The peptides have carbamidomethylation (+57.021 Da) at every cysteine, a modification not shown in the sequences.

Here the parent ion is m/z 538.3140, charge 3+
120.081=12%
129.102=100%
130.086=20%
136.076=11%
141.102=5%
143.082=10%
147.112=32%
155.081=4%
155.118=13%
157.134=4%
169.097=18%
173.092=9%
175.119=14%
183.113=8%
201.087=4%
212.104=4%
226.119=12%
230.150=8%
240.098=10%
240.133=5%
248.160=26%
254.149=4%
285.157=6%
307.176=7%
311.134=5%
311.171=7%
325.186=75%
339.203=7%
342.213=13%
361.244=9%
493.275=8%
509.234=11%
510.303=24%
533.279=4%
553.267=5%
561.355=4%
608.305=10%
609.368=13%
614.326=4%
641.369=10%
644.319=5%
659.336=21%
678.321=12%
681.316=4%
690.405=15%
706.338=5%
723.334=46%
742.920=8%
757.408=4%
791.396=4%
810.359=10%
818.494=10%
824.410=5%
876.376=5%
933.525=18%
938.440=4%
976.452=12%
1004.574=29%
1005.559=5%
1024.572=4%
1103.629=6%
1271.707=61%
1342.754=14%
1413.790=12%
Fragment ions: y1 +K = 147.11, y2 +T = 248.16, y3 +L = 361.24, y5 +TV = 561.36, y6 +E = 690.41, y7 +K = 818.49, y8 +D = 933.53, y10 +VA = 1103.63, y12 +PA = 1271.71, y13 +A = 1342.75, y14 +A = 1413.79, y15^2 +A = 742.92, b4 = 342.21, b6 +PA = 510.30, b7 +V = 609.37, y1-H2O = 129.10, y1-NH3 = 130.09, y2-H2O = 230.15, b2-NH3 = 183.11, b3-NH3 = 254.15, b4-NH3 = 325.19, b6-NH3 = 493.28, internal AP-CO = 141.10, internal AA = 143.08, internal AP = 169.10, internal AAP = 240.13, internal AAAP = 311.17, internal APAV = 339.20
Leading candidate: KAAAPAVADKETVLTK
How sure: 0.99
Chemical formula: C71H125N19O23 | Monoisotopic mass: 1611.9196 Da | Mass error: +0.4 ppm | Share of listed intensity explained: 62% | Protein's organism: Sordaria macrospora

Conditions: This one is from Sordaria macrospora. The proteins underwent trypsin digestion.